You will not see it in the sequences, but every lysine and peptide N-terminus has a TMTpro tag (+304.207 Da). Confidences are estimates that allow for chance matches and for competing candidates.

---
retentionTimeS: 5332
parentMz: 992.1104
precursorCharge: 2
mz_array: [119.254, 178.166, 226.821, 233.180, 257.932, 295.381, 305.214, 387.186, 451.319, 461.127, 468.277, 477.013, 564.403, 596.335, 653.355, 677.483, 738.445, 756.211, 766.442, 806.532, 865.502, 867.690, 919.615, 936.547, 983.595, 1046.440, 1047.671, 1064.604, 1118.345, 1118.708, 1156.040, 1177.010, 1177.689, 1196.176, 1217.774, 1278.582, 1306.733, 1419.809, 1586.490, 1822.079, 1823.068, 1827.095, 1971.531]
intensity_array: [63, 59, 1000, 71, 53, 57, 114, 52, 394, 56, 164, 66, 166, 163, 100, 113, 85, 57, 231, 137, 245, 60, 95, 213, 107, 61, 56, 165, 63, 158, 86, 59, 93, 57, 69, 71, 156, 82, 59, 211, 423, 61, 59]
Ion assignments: 305.21 is tag ion, 451.32 is y1, 468.28 is b1, 564.40 is y2, 596.34 is b2, 653.36 is b3, 677.48 is y3, 738.45 is a4, 766.44 is b4, 806.53 is y4, 865.50 is b5, 919.62 is y5, 936.55 is b6, 983.60 is p-NH3++, 1047.67 is y6, 1064.60 is b7, 1118.71 is y7, 1177.69 is b8, 1217.77 is y8, 1306.73 is b9, 1419.81 is b10
Best match: YQGLVAQIELLK [99%]
Modified residues: only the fixed ones
Calculated monoisotopic mass: 1982.2061 Da
Error: +0.1 ppm
Bond coverage: 11 of 11
Precursor neutral mass: 1982.206 Da

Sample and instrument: enzyme=trypsin. Mass spectrometer: Orbitrap Fusion Lumos.